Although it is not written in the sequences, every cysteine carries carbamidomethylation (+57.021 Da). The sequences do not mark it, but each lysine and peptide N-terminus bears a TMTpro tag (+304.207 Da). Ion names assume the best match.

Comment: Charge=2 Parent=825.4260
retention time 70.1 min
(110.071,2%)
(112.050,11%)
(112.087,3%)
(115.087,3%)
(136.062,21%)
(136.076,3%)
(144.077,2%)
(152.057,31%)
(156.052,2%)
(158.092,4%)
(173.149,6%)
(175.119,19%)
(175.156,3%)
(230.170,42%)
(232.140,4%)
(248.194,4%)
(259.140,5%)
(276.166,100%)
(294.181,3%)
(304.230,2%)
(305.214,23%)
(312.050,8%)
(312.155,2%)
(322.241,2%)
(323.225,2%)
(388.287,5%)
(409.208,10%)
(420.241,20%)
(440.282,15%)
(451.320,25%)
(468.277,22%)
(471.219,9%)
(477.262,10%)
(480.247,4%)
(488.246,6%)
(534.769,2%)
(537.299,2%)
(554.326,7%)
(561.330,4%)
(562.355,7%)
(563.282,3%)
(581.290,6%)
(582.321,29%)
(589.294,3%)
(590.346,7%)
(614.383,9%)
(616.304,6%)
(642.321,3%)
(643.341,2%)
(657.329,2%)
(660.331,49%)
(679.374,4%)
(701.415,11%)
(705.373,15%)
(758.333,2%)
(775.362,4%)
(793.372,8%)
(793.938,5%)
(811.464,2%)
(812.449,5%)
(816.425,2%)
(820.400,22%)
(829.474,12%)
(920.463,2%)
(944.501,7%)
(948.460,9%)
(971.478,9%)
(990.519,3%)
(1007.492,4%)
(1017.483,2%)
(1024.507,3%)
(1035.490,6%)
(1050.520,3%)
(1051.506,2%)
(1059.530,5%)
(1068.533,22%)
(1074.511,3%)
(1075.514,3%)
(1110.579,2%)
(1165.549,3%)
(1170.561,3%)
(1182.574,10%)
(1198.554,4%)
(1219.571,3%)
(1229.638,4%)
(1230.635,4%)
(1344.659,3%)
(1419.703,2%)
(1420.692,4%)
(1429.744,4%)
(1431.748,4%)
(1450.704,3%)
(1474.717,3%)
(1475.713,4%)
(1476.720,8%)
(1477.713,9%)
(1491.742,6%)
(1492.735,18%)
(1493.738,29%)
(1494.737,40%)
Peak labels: y1 (175.119) | y2 (276.166) | y4 (488.246) | y5 (589.294) | y6 (660.331) | y7 (775.362) | y9 (971.478) | y10 (1068.533) | y10++ (534.769) | y11 (1182.574) | b1 (468.277) | b2 (582.321) | b3 (679.374) | b6 (990.519) | y1-NH3 (158.092) | y2-NH3 (259.140) | y4-NH3 (471.219) | y6-H2O (642.321) | y7-NH3 (758.333) | y10-H2O (1050.520) | y10-NH3 (1051.506) | y11-NH3 (1165.549) | a1 (440.282) | a2 (554.326) | parent-H2O++ (816.425) | internal PPV (294.181) | internal PVD (312.155) | internal PPVD (409.208) | internal PPVDA (480.247) | internal PPVDAT (581.290) | Imm-R-NH3 (112.087) | Imm-Y (136.076) | intact tag (305.214)
Proposed peptide: YNPPVDATPDTR, 0.99
Precursor mass error: -0.4 ppm
Matched intensity: 43%
Bond coverage: 9 of 11
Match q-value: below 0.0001
Protein match: DDB1- and CUL4-associated factor 11 (DCAF11, Q8TEB1)
Residues: 91-102
Stretches of unproven order: P4-V5, P9-D10

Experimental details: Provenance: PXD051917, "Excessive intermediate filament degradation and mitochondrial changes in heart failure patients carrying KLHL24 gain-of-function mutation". The sample was sourced from Homo sapiens. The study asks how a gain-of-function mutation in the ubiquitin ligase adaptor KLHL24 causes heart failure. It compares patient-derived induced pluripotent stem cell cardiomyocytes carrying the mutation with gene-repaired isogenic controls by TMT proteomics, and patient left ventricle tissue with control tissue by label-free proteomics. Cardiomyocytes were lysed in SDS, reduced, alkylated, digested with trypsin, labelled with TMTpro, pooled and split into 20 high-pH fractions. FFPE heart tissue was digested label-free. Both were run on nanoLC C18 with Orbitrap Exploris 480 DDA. Peptides were produced with trypsin as the protease. The spectra come from Orbitrap Exploris 480, and fragmentation was by HCD.